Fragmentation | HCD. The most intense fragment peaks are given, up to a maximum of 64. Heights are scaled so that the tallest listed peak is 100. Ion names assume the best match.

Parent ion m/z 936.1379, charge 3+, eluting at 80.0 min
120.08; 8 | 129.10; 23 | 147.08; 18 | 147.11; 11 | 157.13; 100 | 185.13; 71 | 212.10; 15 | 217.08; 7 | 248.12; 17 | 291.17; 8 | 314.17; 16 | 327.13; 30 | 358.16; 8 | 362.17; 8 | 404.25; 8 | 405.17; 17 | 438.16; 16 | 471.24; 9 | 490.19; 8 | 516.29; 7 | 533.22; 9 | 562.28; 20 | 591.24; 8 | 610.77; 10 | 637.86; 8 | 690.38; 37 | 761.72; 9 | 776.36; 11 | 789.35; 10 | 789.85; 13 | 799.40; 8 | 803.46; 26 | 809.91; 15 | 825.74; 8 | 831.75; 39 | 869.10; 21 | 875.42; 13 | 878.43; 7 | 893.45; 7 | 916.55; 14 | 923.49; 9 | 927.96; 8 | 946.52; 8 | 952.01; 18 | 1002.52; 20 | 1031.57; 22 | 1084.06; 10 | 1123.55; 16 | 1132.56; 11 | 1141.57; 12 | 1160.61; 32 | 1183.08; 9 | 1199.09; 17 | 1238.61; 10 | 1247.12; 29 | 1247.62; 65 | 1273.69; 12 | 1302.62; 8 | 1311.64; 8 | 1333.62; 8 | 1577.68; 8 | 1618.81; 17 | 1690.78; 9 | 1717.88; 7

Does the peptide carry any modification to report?
No modifications to list.

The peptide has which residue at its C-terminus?
Glutamine (Q).

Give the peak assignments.
147.08: y1, 157.13: a2, 185.13: b2, 212.10: internal PN, 217.08: internal SE, 248.12: y2, 314.17: b3, 327.13: internal PND, 358.16: internal IED, 471.24: internal IEDI, 490.19: internal PNDY, 516.29: y9^2+, 562.28: y5, 591.24: internal PNDYT, 690.38: y6, 803.46: y7, 809.91: y14^2+, 831.75: y22^3+, 916.55: y8, 923.49: y16^2+, 952.01: y17^2+, 1002.52: y18^2+, 1031.57: y9, 1084.06: y19^2+, 1132.56: y20-H2O^2+, 1141.57: y20^2+, 1160.61: y10, 1238.61: y22-NH3^2+, 1247.12: y22^2+, 1247.62: y22^2+ 13C, 1311.64: y23^2+, 1618.81: y14, 1717.88: y15

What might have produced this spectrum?
AIEPNDYTGKVSEEIEDIIKKGETQ
Confidence in the match: 99%